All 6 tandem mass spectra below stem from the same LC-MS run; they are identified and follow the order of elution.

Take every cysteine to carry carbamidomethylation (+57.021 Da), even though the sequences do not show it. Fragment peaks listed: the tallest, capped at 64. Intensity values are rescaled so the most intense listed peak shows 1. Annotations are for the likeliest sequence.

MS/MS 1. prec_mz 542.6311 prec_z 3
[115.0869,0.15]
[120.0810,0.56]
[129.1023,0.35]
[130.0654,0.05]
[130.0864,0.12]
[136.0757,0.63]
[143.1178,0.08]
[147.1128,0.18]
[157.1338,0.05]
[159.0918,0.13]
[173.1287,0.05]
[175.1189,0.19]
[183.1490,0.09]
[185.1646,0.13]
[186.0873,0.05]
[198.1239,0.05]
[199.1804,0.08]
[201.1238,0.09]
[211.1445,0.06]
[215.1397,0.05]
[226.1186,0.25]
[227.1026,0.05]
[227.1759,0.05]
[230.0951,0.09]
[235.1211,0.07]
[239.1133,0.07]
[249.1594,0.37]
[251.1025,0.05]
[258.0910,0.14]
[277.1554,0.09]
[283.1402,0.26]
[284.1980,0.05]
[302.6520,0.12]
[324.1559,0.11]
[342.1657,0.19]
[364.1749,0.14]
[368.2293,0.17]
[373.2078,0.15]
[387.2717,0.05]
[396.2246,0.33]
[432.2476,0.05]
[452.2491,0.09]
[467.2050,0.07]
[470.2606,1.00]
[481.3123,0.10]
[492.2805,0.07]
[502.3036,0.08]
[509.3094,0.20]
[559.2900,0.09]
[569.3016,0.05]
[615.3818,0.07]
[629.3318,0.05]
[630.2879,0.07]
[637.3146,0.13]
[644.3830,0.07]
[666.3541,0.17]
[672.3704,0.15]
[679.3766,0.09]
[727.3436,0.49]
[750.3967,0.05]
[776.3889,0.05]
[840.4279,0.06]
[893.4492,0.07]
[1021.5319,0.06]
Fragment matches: 129.1023: y1-18 | 130.0864: y1-17 | 136.0757: imm(Y) | 147.1128: y1 | 183.1490: internal IP-28 | 186.0873: internal QG | 198.1239: internal PQ-28 | 199.1804: internal LI-28 | 211.1445: internal IP | 226.1186: internal PQ | 227.1026: internal PE | 227.1759: internal LI | 230.0951: internal PC-28 | 249.1594: a2 | 258.0910: internal PC | 277.1554: b2 | 283.1402: internal PQG | 284.1980: internal GLI | 324.1559: internal PPE | 364.1749: y6(2+) | 373.2078: y3 | 396.2246: internal IPQG | 452.2491: y4-18 | 470.2606: y4 | 509.3094: internal PQGLI | 559.2900: b5 | 630.2879: y5 | 666.3541: y12-17(2+) | 672.3704: b6 | 727.3436: y6 | 840.4279: y7
Call: YIPQGLIIPCPPEK with an M+1 precursor
Certainty: firm, 99%
Not ruled out: none in contention
Modified residues: only the fixed ones
Cleavages seen: 9 of 13

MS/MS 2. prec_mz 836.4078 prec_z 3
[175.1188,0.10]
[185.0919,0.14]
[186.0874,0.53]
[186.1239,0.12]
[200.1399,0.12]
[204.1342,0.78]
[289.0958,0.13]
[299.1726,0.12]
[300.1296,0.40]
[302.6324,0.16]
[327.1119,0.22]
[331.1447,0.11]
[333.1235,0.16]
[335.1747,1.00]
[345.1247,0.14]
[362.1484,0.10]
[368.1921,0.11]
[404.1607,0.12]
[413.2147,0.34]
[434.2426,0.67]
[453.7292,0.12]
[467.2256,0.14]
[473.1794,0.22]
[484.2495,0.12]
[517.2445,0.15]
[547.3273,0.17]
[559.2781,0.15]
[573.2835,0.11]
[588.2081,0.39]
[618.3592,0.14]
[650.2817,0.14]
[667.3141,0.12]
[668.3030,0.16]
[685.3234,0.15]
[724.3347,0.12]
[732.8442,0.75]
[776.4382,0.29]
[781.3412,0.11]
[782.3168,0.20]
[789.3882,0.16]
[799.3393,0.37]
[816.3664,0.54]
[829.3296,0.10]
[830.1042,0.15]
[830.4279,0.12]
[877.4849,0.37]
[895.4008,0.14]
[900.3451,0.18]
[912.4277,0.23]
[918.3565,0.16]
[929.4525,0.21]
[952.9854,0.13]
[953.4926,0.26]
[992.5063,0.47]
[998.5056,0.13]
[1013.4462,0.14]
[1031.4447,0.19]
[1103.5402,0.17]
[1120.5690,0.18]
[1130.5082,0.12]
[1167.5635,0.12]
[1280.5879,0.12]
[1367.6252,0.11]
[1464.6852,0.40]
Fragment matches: 185.0919: internal PS | 186.0874: b2 | 186.1239: y2-18 | 204.1342: y2 | 289.0958: internal CQ | 299.1726: internal ANI | 300.1296: b3 | 327.1119: internal PSC-18 | 333.1235: internal SNM | 335.1747: y3 | 345.1247: internal PSC | 404.1607: internal ASNM | 413.2147: b4 | 434.2426: y4 | 467.2256: b5-17 | 473.1794: internal PSCQ | 484.2495: b5 | 547.3273: y5 | 588.2081: internal PSCQD | 618.3592: y6 | 667.3141: b7-18 | 668.3030: b7-17 | 685.3234: b7 | 724.3347: y14-17(2+) | 732.8442: y14(2+) | 776.4382: y8 | 789.3882: y15(2+) | 799.3393: b8-17 | 816.3664: b8 | 877.4849: y9 | 912.4277: b9-17 | 929.4525: b9 | 992.5063: y10 | 1103.5402: y11-17 | 1120.5690: y11 | 1280.5879: y12 | 1367.6252: y13 | 1464.6852: y14
Call: NANIASNMILPSCQDTGTAIVMGK with an M+1 precursor
Certainty: firm, 99%
Not ruled out: none in contention
Modified residues: only the fixed ones
Cleavages seen: 19 of 23

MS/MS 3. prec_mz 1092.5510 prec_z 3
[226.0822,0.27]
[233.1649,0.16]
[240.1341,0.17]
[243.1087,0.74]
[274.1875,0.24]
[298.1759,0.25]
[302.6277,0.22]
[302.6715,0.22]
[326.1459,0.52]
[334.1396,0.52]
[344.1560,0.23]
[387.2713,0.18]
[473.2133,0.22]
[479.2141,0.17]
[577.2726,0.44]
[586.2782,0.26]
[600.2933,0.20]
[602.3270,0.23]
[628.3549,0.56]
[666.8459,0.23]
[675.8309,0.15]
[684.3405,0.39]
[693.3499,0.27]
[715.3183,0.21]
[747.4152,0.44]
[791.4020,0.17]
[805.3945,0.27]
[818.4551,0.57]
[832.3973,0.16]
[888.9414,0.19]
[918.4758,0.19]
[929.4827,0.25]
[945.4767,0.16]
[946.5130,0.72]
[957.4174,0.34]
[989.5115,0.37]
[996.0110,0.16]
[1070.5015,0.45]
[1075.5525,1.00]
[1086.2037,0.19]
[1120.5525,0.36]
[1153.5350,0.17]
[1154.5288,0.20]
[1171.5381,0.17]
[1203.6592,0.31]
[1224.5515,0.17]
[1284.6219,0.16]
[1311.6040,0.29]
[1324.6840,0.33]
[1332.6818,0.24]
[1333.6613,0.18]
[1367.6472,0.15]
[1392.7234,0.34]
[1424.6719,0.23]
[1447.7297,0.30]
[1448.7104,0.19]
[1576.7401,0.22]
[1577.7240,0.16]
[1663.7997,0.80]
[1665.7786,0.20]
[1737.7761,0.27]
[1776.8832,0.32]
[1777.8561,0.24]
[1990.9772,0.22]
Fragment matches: 226.0822: b2-17 | 243.1087: b2 | 274.1875: y2 | 326.1459: b3-18 | 344.1560: b3 | 387.2713: y3 | 473.2133: b4-18 | 479.2141: b9(2+) | 577.2726: b11-18(2+) | 586.2782: b11(2+) | 602.3270: y10(2+) | 666.8459: y11(2+) | 684.3405: b13-18(2+) | 693.3499: b13(2+) | 715.3183: b6 | 747.4152: y6 | 818.4551: y7 | 832.3973: y14(2+) | 888.9414: y15(2+) | 929.4827: y8-17 | 945.4767: y16(2+) | 946.5130: y8 | 957.4174: b9 | 996.0110: y17(2+) | 1070.5015: b10 | 1075.5525: y9 | 1086.2037: precursor-18(3+) | 1153.5350: b11-18 | 1154.5288: b11-17 | 1171.5381: b11 | 1203.6592: y10 | 1284.6219: b12 | 1332.6818: y11 | 1367.6472: b13-18 | 1392.7234: y25(2+) | 1447.7297: y12 | 1576.7401: y13 | 1663.7997: y14 | 1776.8832: y15 | 1990.9772: y17
Call: NQTFHSGANITITLISEDEKEQASCLIVR with an M+1 precursor
Certainty: firm, 99%
Not ruled out: none in contention
Modified residues: only the fixed ones
Cleavages seen: 21 of 28

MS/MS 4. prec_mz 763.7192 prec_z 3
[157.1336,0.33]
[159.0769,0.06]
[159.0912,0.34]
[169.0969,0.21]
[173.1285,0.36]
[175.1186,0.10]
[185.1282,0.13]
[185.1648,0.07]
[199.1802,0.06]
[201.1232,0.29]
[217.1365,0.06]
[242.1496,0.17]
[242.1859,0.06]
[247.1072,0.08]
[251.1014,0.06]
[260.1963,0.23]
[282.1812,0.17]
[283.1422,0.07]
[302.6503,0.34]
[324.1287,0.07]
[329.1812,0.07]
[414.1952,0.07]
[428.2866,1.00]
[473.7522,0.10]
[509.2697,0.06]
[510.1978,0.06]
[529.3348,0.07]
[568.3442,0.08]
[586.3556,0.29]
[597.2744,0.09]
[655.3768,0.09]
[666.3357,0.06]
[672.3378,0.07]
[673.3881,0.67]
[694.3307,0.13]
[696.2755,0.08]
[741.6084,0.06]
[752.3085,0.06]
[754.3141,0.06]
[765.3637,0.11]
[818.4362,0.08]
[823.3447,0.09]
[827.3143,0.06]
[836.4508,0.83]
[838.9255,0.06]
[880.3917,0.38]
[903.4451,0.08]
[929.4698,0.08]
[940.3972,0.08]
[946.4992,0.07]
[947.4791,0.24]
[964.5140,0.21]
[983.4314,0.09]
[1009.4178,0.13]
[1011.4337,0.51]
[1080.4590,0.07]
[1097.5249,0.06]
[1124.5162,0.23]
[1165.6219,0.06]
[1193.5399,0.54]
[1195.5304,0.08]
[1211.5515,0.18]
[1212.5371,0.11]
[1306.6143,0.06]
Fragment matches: 157.1336: a2 | 159.0769: internal GT | 159.0912: imm(W) | 169.0969: internal PA | 173.1285: internal LS-28 | 185.1282: b2 | 201.1232: internal LS | 242.1496: internal LQ | 242.1859: y2-18 | 251.1014: internal YS | 260.1963: y2 | 282.1812: internal PAL | 324.1287: internal ADH | 329.1812: internal SLQ | 428.2866: y4 | 473.7522: y9-18(2+) | 529.3348: y5 | 568.3442: y6-18 | 586.3556: y6 | 597.2744: b11-18(2+) | 655.3768: y7-18 | 666.3357: a6 | 673.3881: y7 | 694.3307: b6 | 765.3637: b7 | 818.4362: y8-18 | 836.4508: y8 | 880.3917: b8 | 946.4992: y9-18 | 947.4791: y9-17 | 964.5140: y9 | 1011.4337: b9 | 1124.5162: b10 | 1193.5399: b11-18 | 1211.5515: b11 | 1306.6143: b12-18
Call: ALWADHADMLSLQYSGTPALK with an M+1 precursor
Certainty: firm, 99%
Not ruled out: none in contention
Modified residues: none
Cleavages seen: 14 of 20

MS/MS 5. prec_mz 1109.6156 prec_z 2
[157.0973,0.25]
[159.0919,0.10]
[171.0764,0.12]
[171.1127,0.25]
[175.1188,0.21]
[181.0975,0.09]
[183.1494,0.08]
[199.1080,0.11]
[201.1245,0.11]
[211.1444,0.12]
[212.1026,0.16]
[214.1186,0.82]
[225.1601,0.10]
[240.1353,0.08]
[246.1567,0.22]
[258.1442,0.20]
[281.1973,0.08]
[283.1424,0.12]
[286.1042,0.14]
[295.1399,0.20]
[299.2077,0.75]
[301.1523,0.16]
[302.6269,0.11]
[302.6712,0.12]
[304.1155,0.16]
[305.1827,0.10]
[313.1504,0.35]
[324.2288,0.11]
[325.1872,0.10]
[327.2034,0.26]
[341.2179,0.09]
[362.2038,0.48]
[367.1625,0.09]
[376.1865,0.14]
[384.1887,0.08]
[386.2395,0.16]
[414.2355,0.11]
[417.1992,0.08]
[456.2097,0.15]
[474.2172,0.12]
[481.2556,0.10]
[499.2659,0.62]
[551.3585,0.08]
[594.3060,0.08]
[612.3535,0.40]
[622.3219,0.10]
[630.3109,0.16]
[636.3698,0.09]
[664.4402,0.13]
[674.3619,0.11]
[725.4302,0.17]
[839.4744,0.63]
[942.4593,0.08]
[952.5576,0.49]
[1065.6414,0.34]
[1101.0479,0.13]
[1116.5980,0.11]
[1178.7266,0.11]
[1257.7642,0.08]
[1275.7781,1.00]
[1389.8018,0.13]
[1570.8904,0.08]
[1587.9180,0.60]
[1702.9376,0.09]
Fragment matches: 157.0973: b2 | 171.1127: internal GI | 181.0975: internal PT-18 | 183.1494: internal PL-28 | 199.1080: internal PT | 201.1245: y2-17 | 211.1444: internal PL | 212.1026: internal NP | 214.1186: b3 | 240.1353: internal GIS-18 | 258.1442: internal GIS | 286.1042: internal STD-18 | 295.1399: internal PTN-18 | 299.2077: a4 | 304.1155: internal STD | 305.1827: y3 | 313.1504: internal PTN | 324.2288: internal PLL | 325.1872: internal NPL | 327.2034: b4 | 341.2179: internal LIN | 362.2038: y4 | 386.2395: a5 | 414.2355: b5 | 417.1992: internal ISTD | 481.2556: y5-18 | 499.2659: y5 | 551.3585: internal PLLIN | 630.3109: b7 | 636.3698: internal PTNPLL | 664.4402: internal PLLINI | 725.4302: y7 | 839.4744: y8 | 942.4593: b10 | 952.5576: y9 | 1065.6414: y10 | 1178.7266: y11 | 1257.7642: y12-18 | 1275.7781: y12 | 1570.8904: y15-17 | 1587.9180: y15 | 1702.9376: y16
Call: GVGISTDPTNPLLINILHGSAK with an M+1 precursor
Certainty: firm, 99%
Not ruled out: none in contention
Modified residues: none
Cleavages seen: 15 of 21

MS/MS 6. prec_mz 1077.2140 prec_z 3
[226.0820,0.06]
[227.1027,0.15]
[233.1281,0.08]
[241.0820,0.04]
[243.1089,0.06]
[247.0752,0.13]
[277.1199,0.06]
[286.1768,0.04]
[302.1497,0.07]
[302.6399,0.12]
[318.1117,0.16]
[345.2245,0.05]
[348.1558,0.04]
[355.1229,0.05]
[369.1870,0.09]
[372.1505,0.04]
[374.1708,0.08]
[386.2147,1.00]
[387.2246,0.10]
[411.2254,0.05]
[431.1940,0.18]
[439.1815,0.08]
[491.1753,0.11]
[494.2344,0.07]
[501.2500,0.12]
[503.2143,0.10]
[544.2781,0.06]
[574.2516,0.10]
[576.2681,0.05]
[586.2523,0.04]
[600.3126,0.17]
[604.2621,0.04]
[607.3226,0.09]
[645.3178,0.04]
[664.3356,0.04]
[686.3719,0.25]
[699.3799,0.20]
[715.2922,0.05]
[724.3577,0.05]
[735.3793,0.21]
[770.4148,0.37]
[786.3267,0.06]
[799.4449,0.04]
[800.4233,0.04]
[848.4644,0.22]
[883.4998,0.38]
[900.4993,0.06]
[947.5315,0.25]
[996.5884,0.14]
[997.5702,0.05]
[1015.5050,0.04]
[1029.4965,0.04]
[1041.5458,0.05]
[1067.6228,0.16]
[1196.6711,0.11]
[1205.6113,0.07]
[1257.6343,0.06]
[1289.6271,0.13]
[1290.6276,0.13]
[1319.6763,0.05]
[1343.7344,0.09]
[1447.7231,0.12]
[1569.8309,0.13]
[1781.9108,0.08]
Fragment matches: 227.1027: internal PE | 243.1089: internal NQ | 277.1199: internal EF | 348.1558: internal FEA | 369.1870: y3-17 | 372.1505: internal ENQ | 374.1708: internal PEF | 386.2147: y3 | 411.2254: internal VVDP | 439.1815: internal PDPE | 494.2344: b5 | 501.2500: y4 | 503.2143: internal PEFE | 574.2516: internal PEFEA | 586.2523: internal PDPEF | 600.3126: y5 | 607.3226: b6 | 699.3799: y6 | 715.2922: internal PDPEFE | 724.3577: b13(2+) | 735.3793: b7 | 770.4148: y7 | 848.4644: b8 | 883.4998: y8 | 947.5315: b9 | 996.5884: y9 | 1015.5050: y27(3+) | 1067.6228: y10 | 1196.6711: y11 | 1205.6113: b11 | 1319.6763: b12 | 1343.7344: y12 | 1447.7231: b13 | 1569.8309: y14 | 1781.9108: y16
Call: ALGHDLQLVEENQPDPEFEAILAVVDPNR with an M+1 precursor
Certainty: firm, 99%
Not ruled out: none in contention
Modified residues: none
Cleavages seen: 20 of 28

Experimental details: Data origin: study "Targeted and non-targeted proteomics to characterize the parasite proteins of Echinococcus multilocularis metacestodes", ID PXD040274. In terms of species, the sample is from Echinococcus multilocularis. Conditions of this sample: material: metacestode vesicle tissue; method: nanoLC C18, Q Exactive, data-dependent label-free. enzyme=trypsin. The data were collected using HCD fragmentation.